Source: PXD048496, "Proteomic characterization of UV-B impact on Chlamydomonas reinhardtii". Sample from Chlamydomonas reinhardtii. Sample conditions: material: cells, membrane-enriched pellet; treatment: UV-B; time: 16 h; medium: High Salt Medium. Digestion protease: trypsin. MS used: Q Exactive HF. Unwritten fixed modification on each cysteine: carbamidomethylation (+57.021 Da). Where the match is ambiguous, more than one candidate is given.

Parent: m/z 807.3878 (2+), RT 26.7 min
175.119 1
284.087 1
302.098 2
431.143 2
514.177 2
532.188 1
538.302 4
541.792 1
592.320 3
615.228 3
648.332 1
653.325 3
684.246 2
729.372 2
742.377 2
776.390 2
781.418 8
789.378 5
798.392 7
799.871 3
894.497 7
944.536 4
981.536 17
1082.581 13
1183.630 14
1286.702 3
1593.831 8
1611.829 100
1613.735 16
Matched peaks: y8 at 981.54 | y10 at 1183.63 | y9 at 1082.58 | y6 at 781.42 | y7 at 894.50 | y4 at 538.30 | y5 at 653.33 | b6-H2O at 615.23 | y10^2 at 592.32 | b3 at 302.10 | b4 at 431.14 | b5-H2O at 514.18 | y11-NH3^2 at 648.33 | b3-H2O at 284.09 | b5 at 532.19 | y9^2 at 541.79 | y1 at 175.12
Likeliest peptide: [Formyl]-SGEETTSLKDYVTR (confidence 0.80)
Neutral mass: 1612.761 Da